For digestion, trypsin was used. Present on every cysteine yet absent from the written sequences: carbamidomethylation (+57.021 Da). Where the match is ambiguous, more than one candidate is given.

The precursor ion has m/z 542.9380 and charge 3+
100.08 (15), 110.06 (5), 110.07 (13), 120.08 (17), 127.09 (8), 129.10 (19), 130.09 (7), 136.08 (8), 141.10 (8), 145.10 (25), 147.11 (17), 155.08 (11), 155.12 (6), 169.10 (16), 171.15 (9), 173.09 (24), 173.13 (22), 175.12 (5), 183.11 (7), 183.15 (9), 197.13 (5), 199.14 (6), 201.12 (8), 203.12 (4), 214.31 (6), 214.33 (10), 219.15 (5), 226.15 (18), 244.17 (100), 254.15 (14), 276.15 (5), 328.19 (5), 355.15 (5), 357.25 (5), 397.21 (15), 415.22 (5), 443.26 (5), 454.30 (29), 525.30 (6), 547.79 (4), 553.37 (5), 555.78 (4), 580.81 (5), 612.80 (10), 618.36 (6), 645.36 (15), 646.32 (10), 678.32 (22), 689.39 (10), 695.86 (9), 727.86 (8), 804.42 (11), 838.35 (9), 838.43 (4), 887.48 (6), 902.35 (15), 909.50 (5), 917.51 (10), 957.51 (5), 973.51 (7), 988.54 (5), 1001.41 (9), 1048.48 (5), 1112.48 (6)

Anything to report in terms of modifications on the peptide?
Yes, the peptide carries oxidation on M11.

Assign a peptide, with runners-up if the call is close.
ATVMGGHGDTM[Oxidation]VPLPK, probability 90%; alternatively ATVM[Oxidation]GGHGDTMVPLPK, probability 10%

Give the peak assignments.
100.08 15 unassigned
110.06 5 unassigned
110.07 13 immonium H
120.08 17 unassigned
127.09 8 unassigned
129.10 19 y1-H2O
130.09 7 y1-NH3
136.08 8 unassigned
141.10 8 unassigned
145.10 25 a2
147.11 17 y1
155.08 11 b2-H2O
155.12 6 unassigned
169.10 16 unassigned
171.15 9 unassigned
173.09 24 b2
173.13 22 internal TV-CO
175.12 5 unassigned
183.11 7 internal TV-H2O
183.15 9 unassigned
197.13 5 internal VP
199.14 6 unassigned
201.12 8 internal TV
203.12 4 unassigned
214.31 6 unassigned
214.33 10 unassigned
219.15 5 unassigned
226.15 18 y2-H2O
244.17 100 y2
254.15 14 b3-H2O
276.15 5 unassigned
328.19 5 unassigned
355.15 5 unassigned
357.25 5 y3
397.21 15 unassigned
415.22 5 unassigned
443.26 5 unassigned
454.30 29 y4
525.30 6 unassigned
547.79 4 unassigned
553.37 5 y5
555.78 4 y10^2
580.81 5 y12-CH4SO^2
612.80 10 y12^2
618.36 6 unassigned
645.36 15 unassigned
646.32 10 y13-CH4SO^2
678.32 22 y13^2
689.39 10 unassigned
695.86 9 y14-CH4SO^2
727.86 8 y14^2
804.42 11 unassigned
838.35 9 unassigned
838.43 4 unassigned
887.48 6 unassigned
902.35 15 unassigned
909.50 5 y9-CH4SO
917.51 10 unassigned
957.51 5 unassigned
973.51 7 y9
988.54 5 unassigned
1001.41 9 unassigned
1048.48 5 unassigned
1112.48 6 unassigned

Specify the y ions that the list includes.
y1, y2, y3, y4, y5, y9, y10, y12, y13 and y14.

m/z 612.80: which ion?
The signal at m/z 612.80 is annotated y12^2: the last 12 residues (GGHGDTMVPLPK), charge 2+.